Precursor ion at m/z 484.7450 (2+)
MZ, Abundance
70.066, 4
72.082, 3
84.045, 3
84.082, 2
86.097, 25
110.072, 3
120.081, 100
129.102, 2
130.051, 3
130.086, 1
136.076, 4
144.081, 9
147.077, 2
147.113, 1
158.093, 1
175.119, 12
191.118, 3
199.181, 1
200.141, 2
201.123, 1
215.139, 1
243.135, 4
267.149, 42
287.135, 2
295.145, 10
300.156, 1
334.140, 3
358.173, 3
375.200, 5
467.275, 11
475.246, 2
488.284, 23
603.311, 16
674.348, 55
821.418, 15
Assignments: 175.119 = y1, 375.200 = y3, 488.284 = y4, 603.311 = y5, 674.348 = y6, 821.418 = y7, 295.145 = b2, 158.093 = y1-17, 287.135 = y2-17, 358.173 = y3-17, 267.149 = a2, 300.156 = int(ADL), 334.140 = int(FAD), 84.045 = E-18 immonium, 86.097 = L/I immonium, 120.081 = F immonium
Plausible peptides:
1. FFADLAER	very strong
Molecular formula: C45H65N11O13 | Theoretical neutral mass: 967.4763 Da | Backbone bonds with an ion: 6 of 7 | Species: Sordaria macrospora | Order taken from the database: A6-E7

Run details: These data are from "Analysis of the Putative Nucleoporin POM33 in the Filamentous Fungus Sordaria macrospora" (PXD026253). Sample source (organism): Sordaria macrospora. Recorded for this sample: material: mycelium; medium: biomalt maize medium (BMM), liquid; time: 3 days growth; extract: anti-TagRFP-T pulldown, in-gel tryptic digest. Cleavage enzyme: trypsin. What were the spectra measured on? Q Exactive HF. Note that fragments of known charge are reported as if singly charged.